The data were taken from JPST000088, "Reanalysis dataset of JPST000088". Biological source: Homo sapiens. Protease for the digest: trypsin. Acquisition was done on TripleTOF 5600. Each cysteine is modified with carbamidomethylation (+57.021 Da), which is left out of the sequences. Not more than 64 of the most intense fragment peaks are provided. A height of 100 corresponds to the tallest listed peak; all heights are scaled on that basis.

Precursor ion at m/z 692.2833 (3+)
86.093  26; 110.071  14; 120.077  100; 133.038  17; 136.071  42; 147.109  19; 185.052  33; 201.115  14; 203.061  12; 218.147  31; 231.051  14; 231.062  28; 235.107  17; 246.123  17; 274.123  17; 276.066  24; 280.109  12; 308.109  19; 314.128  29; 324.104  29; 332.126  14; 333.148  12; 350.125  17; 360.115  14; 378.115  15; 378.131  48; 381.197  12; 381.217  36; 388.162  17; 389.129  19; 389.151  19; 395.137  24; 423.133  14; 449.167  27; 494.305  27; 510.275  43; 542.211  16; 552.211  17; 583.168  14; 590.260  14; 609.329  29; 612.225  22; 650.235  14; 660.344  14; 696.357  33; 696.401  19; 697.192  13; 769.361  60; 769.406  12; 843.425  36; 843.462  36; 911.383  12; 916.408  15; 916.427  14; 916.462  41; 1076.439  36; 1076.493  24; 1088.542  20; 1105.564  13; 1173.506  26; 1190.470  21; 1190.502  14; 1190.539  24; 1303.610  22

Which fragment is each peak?
218.147 y2+
231.062 b2+
360.115 b3-H2O+
378.131 b3+
381.217 y3+
389.151 int CDL
423.133 int FCD
449.167 b4+
494.305 y4+
542.211 int FAYC
552.211 int CDLY
583.168 int CFCD
609.329 y5+
612.225 b5+
769.361 y6+
916.427 y7+
1076.439 y8+
1190.502 y9+

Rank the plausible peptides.
DDFAYCLNCFCDLYAK, confident